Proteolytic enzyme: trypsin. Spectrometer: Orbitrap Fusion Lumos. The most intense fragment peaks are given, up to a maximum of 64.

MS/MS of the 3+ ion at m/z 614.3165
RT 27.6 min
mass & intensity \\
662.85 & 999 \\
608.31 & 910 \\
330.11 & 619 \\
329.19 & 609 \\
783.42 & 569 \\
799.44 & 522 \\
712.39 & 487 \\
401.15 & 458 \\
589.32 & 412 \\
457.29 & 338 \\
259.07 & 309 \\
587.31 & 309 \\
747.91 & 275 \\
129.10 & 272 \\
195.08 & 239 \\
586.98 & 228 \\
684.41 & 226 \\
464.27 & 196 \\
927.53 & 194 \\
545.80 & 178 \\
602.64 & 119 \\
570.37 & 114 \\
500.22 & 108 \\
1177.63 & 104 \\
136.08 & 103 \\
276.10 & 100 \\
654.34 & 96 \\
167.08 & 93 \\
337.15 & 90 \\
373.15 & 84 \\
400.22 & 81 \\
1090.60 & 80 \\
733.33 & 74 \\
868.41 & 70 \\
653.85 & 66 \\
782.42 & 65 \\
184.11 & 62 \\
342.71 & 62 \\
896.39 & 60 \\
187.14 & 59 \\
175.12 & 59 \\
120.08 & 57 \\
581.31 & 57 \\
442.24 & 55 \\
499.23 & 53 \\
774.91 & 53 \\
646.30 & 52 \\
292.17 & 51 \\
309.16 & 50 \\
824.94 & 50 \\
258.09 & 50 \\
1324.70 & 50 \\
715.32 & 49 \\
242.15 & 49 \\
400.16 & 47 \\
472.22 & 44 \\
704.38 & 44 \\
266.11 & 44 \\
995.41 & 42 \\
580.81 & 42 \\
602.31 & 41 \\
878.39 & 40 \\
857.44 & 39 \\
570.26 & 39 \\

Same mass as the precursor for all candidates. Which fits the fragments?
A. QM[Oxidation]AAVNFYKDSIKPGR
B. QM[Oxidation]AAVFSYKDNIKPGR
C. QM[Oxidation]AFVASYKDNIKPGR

The answer is B, QM[Oxidation]AAVFSYKDNIKPGR. Matches among the b and y ions: 10 for A, 20 for B and 17 for C.

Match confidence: 99%
Annotation: 120.08 is imm. F; 136.08 is imm. Y; 175.12 is y1; 242.15 is internal AAV; 258.09 is b2-18; 259.07 is b2-17; 276.10 is b2; 292.17 is internal YK; 329.19 is y3; 330.11 is b3-17; 342.71 is y6(2+); 400.16 is b4-18; 400.22 is y7(2+); 401.15 is b4-17; 457.29 is y4; 464.27 is y8(2+); 499.23 is b5-18; 500.22 is b5-17; 545.80 is y9(2+); 570.26 is b10-18(2+); 570.37 is y5; 580.81 is y10-17(2+); 581.31 is y10-17(2+) 13C; 589.32 is y10(2+); 608.31 is precursor-18(3+); 646.30 is b6-18; 653.85 is y11-18(2+); 654.34 is y11-17(2+); 662.85 is y11(2+); 684.41 is y6; 712.39 is y12(2+); 733.33 is b7-18; 747.91 is y13(2+); 774.91 is y14-17(2+); 782.42 is y7-17; 783.42 is y14(2+); 799.44 is y7; 896.39 is b8-18; 927.53 is y8; 1090.60 is y9; 1177.63 is y10; 1324.70 is y11